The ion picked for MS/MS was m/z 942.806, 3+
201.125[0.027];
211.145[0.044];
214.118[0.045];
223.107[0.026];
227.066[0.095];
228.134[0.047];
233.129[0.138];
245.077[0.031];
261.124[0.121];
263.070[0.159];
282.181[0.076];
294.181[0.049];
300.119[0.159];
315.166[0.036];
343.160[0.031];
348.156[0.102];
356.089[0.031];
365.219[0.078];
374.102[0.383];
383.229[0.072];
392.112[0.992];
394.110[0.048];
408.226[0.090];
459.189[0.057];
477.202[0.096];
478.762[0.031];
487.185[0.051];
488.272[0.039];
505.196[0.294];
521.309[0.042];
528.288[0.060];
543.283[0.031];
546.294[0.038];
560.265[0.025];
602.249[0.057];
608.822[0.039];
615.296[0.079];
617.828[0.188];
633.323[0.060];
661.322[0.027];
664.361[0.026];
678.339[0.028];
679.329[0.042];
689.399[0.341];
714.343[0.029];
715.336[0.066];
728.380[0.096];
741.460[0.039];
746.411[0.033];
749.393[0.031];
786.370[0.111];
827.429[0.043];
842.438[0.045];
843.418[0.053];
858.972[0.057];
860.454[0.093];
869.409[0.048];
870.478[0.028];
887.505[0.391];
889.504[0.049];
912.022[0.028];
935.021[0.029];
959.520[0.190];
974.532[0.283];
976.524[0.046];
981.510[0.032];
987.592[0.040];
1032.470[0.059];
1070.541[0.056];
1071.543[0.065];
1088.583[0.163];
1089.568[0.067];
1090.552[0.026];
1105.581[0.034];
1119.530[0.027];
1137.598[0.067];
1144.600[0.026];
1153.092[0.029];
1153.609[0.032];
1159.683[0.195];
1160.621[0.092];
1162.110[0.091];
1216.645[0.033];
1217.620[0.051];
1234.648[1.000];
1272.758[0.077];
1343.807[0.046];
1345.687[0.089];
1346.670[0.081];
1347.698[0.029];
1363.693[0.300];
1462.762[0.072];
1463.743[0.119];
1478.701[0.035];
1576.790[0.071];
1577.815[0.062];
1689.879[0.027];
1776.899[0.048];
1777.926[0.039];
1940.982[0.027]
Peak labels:
  201.125 SL internal
  211.145 LP internal
  214.118 NV internal
  227.066 b2-18
  228.134 LN internal
  233.129 PY-28 internal
  245.077 b2
  261.124 PY internal
  263.070 DM[Oxidation] internal
  282.181 PLA internal
  294.181 y2
  315.166 SLN internal
  343.160 NVE internal
  348.156 PYS internal
  374.102 b3-18
  383.229 PLAT internal
  392.112 b3
  408.226 y3
  477.202 a4
  478.762 y9-18^2
  487.185 b4-18
  505.196 b4
  521.309 y4
  546.294 PLATY internal
  602.249 b5
  608.822 y11-18^2
  617.828 y11^2
  633.323 PLATYS internal
  689.399 y6
  715.336 b6
  786.370 b7
  869.409 b8-18
  870.478 y8-17
  887.505 y8
  974.532 y9
  1032.470 b9-18
  1137.598 y10
  1153.092 y21-17^2
  1216.645 y11-18
  1217.620 y11-17
  1234.648 y11
  1345.687 y12-18
  1346.670 y12-17
  1363.693 y12
  1462.762 y13
  1576.790 y14
  1689.879 y15
Top hit: [Acetyl]-SDM[Oxidation]LPLATYSLNVEPYSPTPALNFK (confidence 0.99)
Elemental formula: C129H196N28O41S | Monoisotopic mass: 2825.3833 Da | Explained intensity: 68% | Backbone bonds with an ion: 18 of 24 | Protein: FK506-binding protein 4 (FPR4, Q06205) | Species: Saccharomyces cerevisiae | Neutral mass: 2825.396 Da

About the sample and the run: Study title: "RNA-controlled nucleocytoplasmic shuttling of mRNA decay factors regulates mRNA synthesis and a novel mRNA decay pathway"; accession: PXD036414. The sample was obtained from Saccharomyces cerevisiae. Sample details: treatment: anti-FLAG pull-down (bait Xrn1-FLAG); extract: SDS-PAGE in-gel tryptic digest. Enzyme used for proteolysis: trypsin. Setup: Q Exactive, HCD.